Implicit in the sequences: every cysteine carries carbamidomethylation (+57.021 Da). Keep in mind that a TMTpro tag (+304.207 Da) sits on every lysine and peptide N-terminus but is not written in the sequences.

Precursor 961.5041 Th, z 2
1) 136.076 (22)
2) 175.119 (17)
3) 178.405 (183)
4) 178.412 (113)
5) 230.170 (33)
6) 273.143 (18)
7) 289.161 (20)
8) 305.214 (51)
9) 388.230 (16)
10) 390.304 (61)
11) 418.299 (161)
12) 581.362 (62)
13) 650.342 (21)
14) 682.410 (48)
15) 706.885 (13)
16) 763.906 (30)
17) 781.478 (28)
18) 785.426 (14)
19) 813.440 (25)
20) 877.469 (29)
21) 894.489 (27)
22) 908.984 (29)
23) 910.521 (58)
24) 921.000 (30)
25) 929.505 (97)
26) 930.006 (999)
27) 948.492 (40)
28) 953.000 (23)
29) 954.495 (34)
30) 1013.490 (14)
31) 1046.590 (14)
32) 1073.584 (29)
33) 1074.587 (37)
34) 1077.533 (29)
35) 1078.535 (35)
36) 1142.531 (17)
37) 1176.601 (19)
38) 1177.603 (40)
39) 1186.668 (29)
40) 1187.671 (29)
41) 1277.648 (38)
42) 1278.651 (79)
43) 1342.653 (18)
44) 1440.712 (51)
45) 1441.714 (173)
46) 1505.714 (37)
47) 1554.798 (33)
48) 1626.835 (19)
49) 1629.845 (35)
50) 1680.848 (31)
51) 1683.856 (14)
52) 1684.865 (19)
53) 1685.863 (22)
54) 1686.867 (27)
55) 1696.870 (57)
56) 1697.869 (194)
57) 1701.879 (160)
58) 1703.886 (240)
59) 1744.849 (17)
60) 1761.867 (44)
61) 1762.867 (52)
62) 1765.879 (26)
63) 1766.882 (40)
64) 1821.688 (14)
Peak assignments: {"immonium Y": 136.076, "y1": 175.119, "y3": 289.161, "cleaved tag": 305.214, "y4": 388.230, "a1": 390.304, "b1": 418.299, "b2": 581.362, "b3": 682.410, "b4": 781.478, "y8-CH4SO": 785.426, "b5": 910.521, "parent-CH4SO++": 929.505, "y9-CH4SO": 948.492, "parent-NH3++": 953.000, "b6": 1073.584, "b6 iso1": 1074.587, "y10-CH4SO": 1077.533, "y10-CH4SO iso1": 1078.535, "y11-CH4SO": 1176.601, "b7": 1186.668, "b7 iso1": 1187.671, "y12-CH4SO": 1277.648, "y13-CH4SO": 1440.712}
Assignment: LYTVEYLSNM(ox)VGGR - 0.90
Mods: oxidation on M10
Calculated mass: 1920.9940 Da
Error: -0.2 ppm
Intensity explained: 25%
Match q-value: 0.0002
Protein: Bleomycin hydrolase (BLMH, Q13867)
Order not fixed by the main ion series: S8-M10

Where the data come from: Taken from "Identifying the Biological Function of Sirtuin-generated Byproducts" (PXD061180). The sample was taken from Homo sapiens. Experimental condition: strain: HCT116; material: cell lysate; extract: soluble fraction after 48-58 °C heat gradient; multiplexed treatments: water control, O-acetyl-ADP-ribose, ADP-ribose, nicotinamide, NAD, AMP (1 mM each). The protease here was trypsin. Acquisition: HCD on Orbitrap Fusion Lumos.